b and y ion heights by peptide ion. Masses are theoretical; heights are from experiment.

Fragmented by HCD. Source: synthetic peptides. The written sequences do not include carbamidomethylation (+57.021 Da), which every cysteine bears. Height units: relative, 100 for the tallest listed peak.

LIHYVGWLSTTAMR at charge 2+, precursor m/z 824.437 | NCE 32
[175.119,24] = y1
[227.175,7] = b2
[364.234,72] = b3
[527.298,22] = b4
[626.366,7] = b5
[666.324,20] = y6
[683.388,6] = b6
[711.353,63] = y12 2+
[779.408,25] = y7
[965.487,17] = y8
[1022.509,100] = y9
[1121.577,95] = y10
[1284.641,79] = y11
[1421.699,13] = y12

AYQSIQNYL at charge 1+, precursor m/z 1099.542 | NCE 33
[235.108,71] = b2
[295.165,25] = y2
[363.166,100] = b3
[409.208,5] = y3
[450.198,98] = b4
[563.282,15] = b5
[691.341,9] = b6
[805.384,6] = b7
[968.447,7] = b8

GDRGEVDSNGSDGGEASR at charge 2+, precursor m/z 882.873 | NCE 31
[175.119,10] = y1
[329.157,10] = b3
[333.188,14] = y3
[515.221,7] = b5
[576.274,100] = y6
[614.289,3] = b6
[691.301,2] = y7
[729.316,74] = b7
[778.333,2] = y8
[796.848,60] = y16 2+
[835.354,5] = y9
[930.391,2] = b9
[1036.429,55] = y11
[1074.445,3] = b11
[1151.456,9] = y12
[1189.472,59] = b12
[1250.524,6] = y13
[1432.557,6] = b15
[1436.588,6] = y15

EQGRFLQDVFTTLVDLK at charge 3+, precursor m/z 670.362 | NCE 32
[147.113,23] = y1
[258.108,10] = b2
[260.197,61] = y2
[344.716,1] = y6 2+
[366.195,2] = b6 2+
[375.224,47] = y3
[395.239,1] = y7 2+
[430.225,5] = b7 2+
[468.774,2] = y8 2+
[471.231,6] = b4
[474.292,41] = y4
[487.738,33] = b8 2+
[537.272,11] = b9 2+
[587.376,36] = y5
[610.807,2] = b10 2+
[618.299,6] = b5
[639.851,1] = y11 2+
[661.330,2] = b11 2+
[688.424,64] = y6
[731.383,18] = b6
[789.472,94] = y7
[859.442,12] = b7
[876.488,20] = y15 2+
[936.540,100] = y8
[974.469,80] = b8
[1035.609,10] = y9
[1073.537,27] = b9
[1150.635,13] = y10
[1220.606,6] = b10
[1278.694,3] = y11
[1321.654,1] = b11

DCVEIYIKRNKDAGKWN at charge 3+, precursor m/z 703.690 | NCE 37
[133.061,94] = y1
[276.065,100] = b2
[319.140,16] = y2
[375.133,20] = b3
[447.235,5] = y3
[504.176,17] = b4
[504.257,3] = y4
[575.294,7] = y5
[608.831,4] = y10 2+
[617.260,2] = b5
[665.373,9] = y11 2+
[690.321,2] = y6
[746.905,14] = y12 2+
[803.447,12] = y13 2+
[818.416,2] = y7
[867.968,16] = y14 2+
[895.965,4] = b15 2+
[917.502,10] = y15 2+
[1216.655,3] = y10